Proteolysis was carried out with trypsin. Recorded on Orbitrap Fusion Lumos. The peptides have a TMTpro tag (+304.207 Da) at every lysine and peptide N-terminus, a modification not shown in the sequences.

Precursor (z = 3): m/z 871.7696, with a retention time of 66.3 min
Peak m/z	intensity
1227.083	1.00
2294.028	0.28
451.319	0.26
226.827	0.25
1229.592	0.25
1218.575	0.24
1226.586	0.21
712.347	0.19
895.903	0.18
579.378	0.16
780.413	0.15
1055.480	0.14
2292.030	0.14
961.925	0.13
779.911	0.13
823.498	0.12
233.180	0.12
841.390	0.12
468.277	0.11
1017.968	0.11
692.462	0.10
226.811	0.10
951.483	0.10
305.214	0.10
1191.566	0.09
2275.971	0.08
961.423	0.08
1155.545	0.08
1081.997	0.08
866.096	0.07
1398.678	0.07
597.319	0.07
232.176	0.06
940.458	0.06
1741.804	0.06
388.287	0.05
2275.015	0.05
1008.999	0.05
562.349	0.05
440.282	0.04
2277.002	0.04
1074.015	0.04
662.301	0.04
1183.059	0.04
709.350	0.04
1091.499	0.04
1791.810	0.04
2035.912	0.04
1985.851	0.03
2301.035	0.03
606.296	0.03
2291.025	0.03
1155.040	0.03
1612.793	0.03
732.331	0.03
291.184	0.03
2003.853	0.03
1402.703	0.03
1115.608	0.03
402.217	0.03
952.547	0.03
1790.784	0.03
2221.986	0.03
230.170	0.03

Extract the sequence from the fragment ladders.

Charge 3+ and m/z 871.7696 put the neutral mass of the precursor at 2612.287 Da.

y series from the C-terminal end, starting value H2O + H+ (19.018):
y1 451.319: +432.301 = K(+304.21)
y2 579.378: +128.059 = Q
y3 692.462: +113.084 = L/I
y4 823.498: +131.036 = M
y5 952.547: +129.049 = E
y6 1115.608: +163.061 = Y
Subtracting the last y ion from MH+: 1497.69 = an open gap

Beginning at a proton (1.007), read the b ions from the N-terminus:
b1 468.277: +467.270 = Y with the terminal +304.21
b2 597.319: +129.042 = E
b3 712.347: +115.028 = D
b4 841.390: +129.043 = E
b5 940.458: +99.068 = V
b6 1055.480: +115.022 = D
b? 1790.784: +735.304 = an open gap

Given the precursor mass, the b ion at 1055.480 and the y ion at 1115.608 break bonds that are 443.21 apart: an open gap

Result: YEDEVD<443.21>YEMLQK, incomplete where a mass is shown. L = Leu or Ile.

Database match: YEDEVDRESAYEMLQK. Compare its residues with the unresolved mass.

443.21 = RESA (calculated 443.213)
Peptide mass: 2612.293 Da (calculated).

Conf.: 0.99
Annotated peaks:
305.214: cleaved tag
440.282: a1
451.319: y1
468.277: b1
562.349: y2-NH3
579.378: y2
597.319: b2
606.296: b7^2+
662.301: b8-NH3^2+
692.462: y3
712.347: b3
779.911: y10^2+
780.413: y10^2+ isotope
823.498: y4
841.390: b4
866.096: prec-NH3^3+
895.903: b12^2+
940.458: b5
951.483: y13^2+
952.547: y5
961.423: b13^2+
961.925: b13^2+ isotope
1008.999: y14^2+
1017.968: b14^2+
1055.480: b6
1081.997: b15^2+
1115.608: y6
1790.784: b12